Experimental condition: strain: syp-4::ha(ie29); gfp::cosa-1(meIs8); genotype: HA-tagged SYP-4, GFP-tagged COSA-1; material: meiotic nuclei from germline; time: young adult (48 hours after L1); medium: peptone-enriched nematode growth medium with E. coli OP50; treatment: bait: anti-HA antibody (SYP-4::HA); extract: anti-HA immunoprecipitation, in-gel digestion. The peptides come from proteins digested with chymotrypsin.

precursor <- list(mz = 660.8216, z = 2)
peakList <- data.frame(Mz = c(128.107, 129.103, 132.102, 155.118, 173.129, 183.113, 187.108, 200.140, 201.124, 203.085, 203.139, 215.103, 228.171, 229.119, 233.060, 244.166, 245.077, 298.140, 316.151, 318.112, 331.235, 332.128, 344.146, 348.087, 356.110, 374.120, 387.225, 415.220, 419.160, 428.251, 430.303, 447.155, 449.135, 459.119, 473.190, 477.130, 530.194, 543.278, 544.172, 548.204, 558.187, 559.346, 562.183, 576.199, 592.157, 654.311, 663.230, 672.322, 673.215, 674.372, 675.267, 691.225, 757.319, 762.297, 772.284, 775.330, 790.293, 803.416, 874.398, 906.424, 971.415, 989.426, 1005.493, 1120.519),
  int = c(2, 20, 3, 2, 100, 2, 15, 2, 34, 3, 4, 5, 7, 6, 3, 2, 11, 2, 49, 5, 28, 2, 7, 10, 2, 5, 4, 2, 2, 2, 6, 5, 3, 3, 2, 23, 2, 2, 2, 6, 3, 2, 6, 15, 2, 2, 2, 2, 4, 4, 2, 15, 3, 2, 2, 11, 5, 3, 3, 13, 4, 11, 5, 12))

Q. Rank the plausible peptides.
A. SLDVCEDEVKAL (0.99)

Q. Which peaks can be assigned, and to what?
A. 173.13 [a(2)]; 316.15 [b(3)]; 201.12 [b(2)]; 331.24 [y(3)]; 477.13 [internal CEDE]; 187.11 [internal DV-28]; 906.42 [y(8)]; 1120.52 [y(10)]; 245.08 [internal ED]; 348.09 [internal CED]; 228.17 [internal VK]; 344.15 [internal DEV]; 430.30 [y(4)]; 229.12 [internal LD]; 318.11 [internal DVC]; 447.16 [internal DVCE]; 215.10 [internal DV]; 374.12 [internal EDE]; 1005.49 [y(9)]; 203.14 [y(2)]; 387.23 [a(4)]; 674.37 [y(6)]; 233.06 [internal CE]; 132.10 [y(1)]; 203.09 [internal VC]; 803.42 [y(7)]; 298.14 [b(3)-18]; 559.35 [y(5)]; 473.19 [internal EDEV]; 356.11 [internal EDE-18]; 200.14 [internal KA]; 332.13 [internal VCE]; 428.25 [internal EVKA]; 415.22 [b(4)]; 183.11 [b(2)-18]; 762.30 [b(7)]

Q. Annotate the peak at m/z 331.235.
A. mz=331.235; ion=y(3); description=the last 3 residues (KAL), charge 1+

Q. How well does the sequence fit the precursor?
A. Using the theoretical m/z of 660.8212, one obtains an error of +0.6 ppm.